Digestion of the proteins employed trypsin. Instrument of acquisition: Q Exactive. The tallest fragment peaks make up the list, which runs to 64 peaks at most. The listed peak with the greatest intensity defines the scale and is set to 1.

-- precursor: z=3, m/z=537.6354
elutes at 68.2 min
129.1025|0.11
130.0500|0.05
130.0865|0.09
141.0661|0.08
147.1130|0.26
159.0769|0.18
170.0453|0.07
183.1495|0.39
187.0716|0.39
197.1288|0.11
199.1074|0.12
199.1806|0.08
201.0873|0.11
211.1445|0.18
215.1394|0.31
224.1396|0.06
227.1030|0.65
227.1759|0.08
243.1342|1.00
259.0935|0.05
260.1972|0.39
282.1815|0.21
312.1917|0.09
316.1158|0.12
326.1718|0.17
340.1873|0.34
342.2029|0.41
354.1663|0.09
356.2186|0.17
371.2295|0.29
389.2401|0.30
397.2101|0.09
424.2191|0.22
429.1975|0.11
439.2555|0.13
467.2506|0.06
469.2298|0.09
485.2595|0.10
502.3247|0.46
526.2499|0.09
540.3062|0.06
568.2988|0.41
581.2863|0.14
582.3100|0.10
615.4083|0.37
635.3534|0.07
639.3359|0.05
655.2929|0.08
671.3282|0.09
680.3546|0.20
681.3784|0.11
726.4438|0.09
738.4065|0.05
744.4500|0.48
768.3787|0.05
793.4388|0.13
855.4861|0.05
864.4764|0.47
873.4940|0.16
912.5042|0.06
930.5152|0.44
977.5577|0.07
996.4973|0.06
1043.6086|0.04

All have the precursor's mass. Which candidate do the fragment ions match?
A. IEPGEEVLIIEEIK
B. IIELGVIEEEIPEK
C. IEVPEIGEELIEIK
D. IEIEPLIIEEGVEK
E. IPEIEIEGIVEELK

It is C, IEVPEIGEELIEIK.

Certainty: 99%
Fragment matches: 129.10 -> y(1)-18 | 130.09 -> y(1)-17 | 147.11 -> y(1) | 159.08 -> internal GE-28 | 187.07 -> internal GE | 197.13 -> internal VP | 199.11 -> internal PE-28 | 199.18 -> internal LI-28 | 215.14 -> a(2) | 227.10 -> internal PE | 227.18 -> internal LI | 243.13 -> b(2) | 259.09 -> internal EE | 260.20 -> y(2) | 316.12 -> internal GEE | 326.17 -> internal EVP | 340.19 -> internal PEI | 342.20 -> b(3) | 356.22 -> internal ELI | 371.23 -> y(3)-18 | 389.24 -> y(3) | 397.21 -> internal PEIG | 429.20 -> internal EIGE | 439.26 -> b(4) | 485.26 -> internal EELI | 502.32 -> y(4) | 526.25 -> internal PEIGE | 540.31 -> a(5) | 568.30 -> b(5) | 615.41 -> y(5) | 635.35 -> y(11)^2+ | 655.29 -> internal PEIGEE | 681.38 -> b(6) | 726.44 -> y(6)-18 | 738.41 -> b(7) | 744.45 -> y(6) | 855.49 -> y(7)-18 | 873.49 -> y(7) | 912.50 -> y(8)-18 | 930.52 -> y(8) | 996.50 -> b(9) | 1043.61 -> y(9)